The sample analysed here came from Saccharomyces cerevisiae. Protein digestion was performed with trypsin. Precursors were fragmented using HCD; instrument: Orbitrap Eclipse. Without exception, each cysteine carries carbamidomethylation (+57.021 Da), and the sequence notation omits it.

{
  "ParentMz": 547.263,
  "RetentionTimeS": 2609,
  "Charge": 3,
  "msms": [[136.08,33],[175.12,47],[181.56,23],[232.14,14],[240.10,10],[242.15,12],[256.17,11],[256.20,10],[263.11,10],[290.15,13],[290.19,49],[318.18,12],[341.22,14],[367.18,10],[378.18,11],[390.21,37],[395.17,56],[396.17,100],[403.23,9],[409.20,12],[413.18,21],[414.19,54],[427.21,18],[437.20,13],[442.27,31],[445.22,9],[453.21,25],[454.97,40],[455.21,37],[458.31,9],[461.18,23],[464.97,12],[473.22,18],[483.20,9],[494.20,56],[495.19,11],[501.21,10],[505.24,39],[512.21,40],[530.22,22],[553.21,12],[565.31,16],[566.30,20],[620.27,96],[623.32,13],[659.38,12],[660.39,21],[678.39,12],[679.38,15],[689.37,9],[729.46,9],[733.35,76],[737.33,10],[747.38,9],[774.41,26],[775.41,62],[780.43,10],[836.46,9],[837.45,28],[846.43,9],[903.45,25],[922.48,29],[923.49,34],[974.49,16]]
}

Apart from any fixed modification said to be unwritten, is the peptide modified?
Yep: oxidation on M5 and acetylation on K8.

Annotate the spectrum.
ion	m/z
imm. Y	136.08
y(1)	175.12
y(6)++	367.18
y(3)	390.21
y(4)	505.24
b(5)	553.21
y(5)	620.27
y(6)	733.35
b(7)	737.33
y(7)	903.45
y(8)	974.49

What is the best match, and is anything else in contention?
GAYNM(+15.99)IAK(+42.01)LDDSQR, probability 99%

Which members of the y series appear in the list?
y1, y3, y4, y5, y6, y7 and y8.